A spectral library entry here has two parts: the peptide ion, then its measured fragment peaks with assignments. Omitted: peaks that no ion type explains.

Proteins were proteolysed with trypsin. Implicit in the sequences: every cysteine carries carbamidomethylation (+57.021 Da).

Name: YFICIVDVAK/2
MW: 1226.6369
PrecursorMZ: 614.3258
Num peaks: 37
120.081 627 imm F
129.102 240 y1-H2O+
130.086 138 y1-NH3+
133.043 35 imm C(cam)
136.075 896 imm Y
143.118 61 int. VA-CO
147.112 173 y1+
171.113 38 int. VA
185.165 39 int. IV-CO
187.107 21 int. VD-CO
200.139 44 y2-H2O+
201.123 100 y2-NH3+
213.159 42 int. IV
215.102 18 int. VD
218.150 95 y2+
233.164 123 int. FI-CO
246.126 128 int. IC-CO
261.158 43 int. FI
274.121 228 int. IC
283.143 999 a2+
286.139 21 int. DVA
311.138 366 b2+
314.170 39 int. VDV
317.217 114 y3+
328.186 42 int. IVD
373.188 68 int. CIV
387.205 89 int. ICI
424.221 18 b3+
427.256 19 int. IVDV
432.244 160 y4+
488.216 203 int. CIVD
531.312 174 y5+
644.397 194 y6+
787.398 57 y7-NH3+
804.425 427 y7+
917.511 321 y8+
1064.575 58 y9+
Confidence in the match: very strong

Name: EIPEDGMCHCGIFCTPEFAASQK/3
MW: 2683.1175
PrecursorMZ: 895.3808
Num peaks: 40
110.071 59 imm H
120.081 241 imm F
129.102 122 y1-H2O+
130.086 43 y1-NH3+
133.043 77 imm C(cam)
147.113 119 y1+
171.112 45 int. GI
199.107 172 int. TP
215.139 999 a2+
216.098 53 int. SQ
225.123 61 b2-H2O+
227.102 249 int. PE
243.133 170 b2+
258.144 102 y2-NH3+
275.171 74 y2+
308.106 52 int. FC
342.129 164 int. PED
362.203 154 y3+
374.170 70 int. PEF
433.240 122 y4+
439.223 191 y8++
504.277 110 y5+
516.245 50 int. PEFAA
603.276 44 int. PEFAAS
651.346 156 y6+
780.388 78 y7+
814.667 76 y21+++
815.001 126 y21+++ 13C
859.426 45 y8-H2O+
877.441 840 y8+
978.486 271 y9+
1050.942 57 y18++
1108.457 103 y19++
1108.956 170 y19++ 13C
1138.516 190 y10+
1172.965 47 y20++
1173.466 80 y20++ 13C
1212.992 45 y21-NH3++
1221.499 287 y21++
1285.589 225 y11+
Confidence in the match: very strong

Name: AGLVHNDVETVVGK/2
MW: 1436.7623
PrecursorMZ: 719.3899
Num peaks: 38
101.071 288 a2+
102.055 74 imm E
110.071 275 imm H
129.102 802 y1-H2O+
130.086 401 y1-NH3+
147.112 600 y1+
171.149 76 int. VV-CO
173.128 75 int. TV-CO
186.123 243 y2-H2O+
199.143 69 int. VV
201.123 84 int. TV
204.134 999 y2+
237.133 65 int. VH
242.149 569 b3+
303.202 673 y3+
313.222 75 a4+
329.142 67 int. NDV
341.217 63 b4+
402.269 78 y4+
450.280 217 a5+
478.276 232 b5+
503.316 226 y5+
518.754 69 b10++
549.282 424 y10++
549.783 439 y10++ 13C
598.813 130 y11++
707.338 205 b7+
806.409 93 b8+
846.450 71 y8+
935.453 243 b9+
960.497 278 y9+
961.506 301 y9+ 13C
1018.493 217 b10-H2O+
1036.496 251 b10+
1097.559 410 y10+
1117.556 286 b11-H2O+
1135.570 286 b11+
1234.641 196 b12+
Confidence in the match: very strong